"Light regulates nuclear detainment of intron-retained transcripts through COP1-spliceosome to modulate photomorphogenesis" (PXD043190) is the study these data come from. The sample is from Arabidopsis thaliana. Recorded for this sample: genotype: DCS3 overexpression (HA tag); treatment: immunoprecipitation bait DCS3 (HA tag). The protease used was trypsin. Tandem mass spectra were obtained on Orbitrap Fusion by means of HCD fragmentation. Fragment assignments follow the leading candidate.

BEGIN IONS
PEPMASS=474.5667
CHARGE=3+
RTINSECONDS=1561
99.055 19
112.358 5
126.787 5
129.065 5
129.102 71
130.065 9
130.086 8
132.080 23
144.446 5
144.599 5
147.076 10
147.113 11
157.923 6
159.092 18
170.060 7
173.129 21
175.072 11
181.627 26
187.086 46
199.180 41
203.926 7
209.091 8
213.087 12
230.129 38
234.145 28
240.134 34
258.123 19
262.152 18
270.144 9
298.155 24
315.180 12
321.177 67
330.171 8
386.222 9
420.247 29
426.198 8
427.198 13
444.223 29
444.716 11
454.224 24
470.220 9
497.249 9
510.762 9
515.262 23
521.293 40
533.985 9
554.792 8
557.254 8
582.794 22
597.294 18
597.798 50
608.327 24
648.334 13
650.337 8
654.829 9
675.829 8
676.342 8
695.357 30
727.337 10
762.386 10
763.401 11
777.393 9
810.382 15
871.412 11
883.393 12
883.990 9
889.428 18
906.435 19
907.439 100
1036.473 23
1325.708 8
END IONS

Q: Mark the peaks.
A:
- y1 +K, 147.11
- y2 +S, 234.15
- y3 +S, 321.18
- y4 +V, 420.25
- y5 +T, 521.29
- y6 +S, 608.33
- y7 +S, 695.36
- y8 +D, 810.38
- y9 +P, 907.44
- y9^2, 454.22
- y10 +E, 1036.47
- y11^2 +K, 582.79
- y12^2 +W, 675.83
- b2 +AW, 258.12
- b3 +K, 386.22
- b4 +E, 515.26
- b6 +PD, 727.34
- y1-H2O, 129.10
- y1-NH3, 130.09
- y9-H2O, 889.43
- b4-H2O, 497.25
- b8-H2O, 883.39
- a2, 230.13
- int. SS-CO, 147.08
- int. SS, 175.07
- int. PD, 213.09
- int. WK, 315.18
- int. WKE, 444.22
- Imm-W, 159.09

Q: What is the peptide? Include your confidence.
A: AWKEPDSSTVSSK
ID confidence: 0.99
Next best: none

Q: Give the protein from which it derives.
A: Light-harvesting complex-like protein 3 isotype 2, chloroplastic (LIL3.2, Q6NKS4), residues 245 to 257; it is shared, with other genes numbering 1.

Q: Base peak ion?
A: The m/z 907.439 peak is y9, meaning the last 9 residues (PDSSTVSSK), charge 1+.

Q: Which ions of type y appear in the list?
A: y1, y2, y3, y4, y5, y6, y7, y8, y9, y10, y11 and y12.

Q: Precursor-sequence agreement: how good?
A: We calculate m/z 474.5684, so the error is -3.6 ppm.